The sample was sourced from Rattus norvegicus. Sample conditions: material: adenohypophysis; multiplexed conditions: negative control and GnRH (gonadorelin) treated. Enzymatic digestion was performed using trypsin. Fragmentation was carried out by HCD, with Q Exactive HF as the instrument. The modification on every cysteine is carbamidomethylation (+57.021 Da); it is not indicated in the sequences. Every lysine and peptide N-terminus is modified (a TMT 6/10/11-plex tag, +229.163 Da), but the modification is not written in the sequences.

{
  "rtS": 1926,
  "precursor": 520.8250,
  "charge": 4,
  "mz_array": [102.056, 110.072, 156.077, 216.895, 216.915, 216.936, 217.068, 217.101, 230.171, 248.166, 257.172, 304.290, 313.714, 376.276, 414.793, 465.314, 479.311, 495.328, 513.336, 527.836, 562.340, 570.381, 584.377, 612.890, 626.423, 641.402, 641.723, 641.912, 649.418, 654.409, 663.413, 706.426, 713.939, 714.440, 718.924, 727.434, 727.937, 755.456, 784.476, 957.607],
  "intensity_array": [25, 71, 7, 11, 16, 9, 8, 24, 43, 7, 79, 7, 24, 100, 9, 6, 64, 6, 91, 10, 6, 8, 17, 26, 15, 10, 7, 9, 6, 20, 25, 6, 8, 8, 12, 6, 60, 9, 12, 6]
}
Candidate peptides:
* QKLEPLGTELHK - near certain
Monoisotopic mass: 2079.2661 Da
Share of listed intensity explained: 82%
Taxon: Rattus norvegicus
Order not shown by the fragments: Q1-L3
Annotated peaks: y1 = 376.276, y2 = 513.336, y2 2+ = 257.172, y3 = 626.423, y3 2+ = 313.714, y4 = 755.456, y8 2+ = 562.340, b3 2+ = 414.793, b4 = 957.607, b4 2+ = 479.311, b5 2+ = 527.836, b6 2+ = 584.377, b7 2+ = 612.890, b8 2+ = 663.413, b9 2+ = 727.937, b10 2+ = 784.476, y2-H2O = 495.328, b8-H2O 2+ = 654.409, b9-H2O 2+ = 718.924, Imm-E = 102.056, Imm-H = 110.072, cleaved tag = 230.171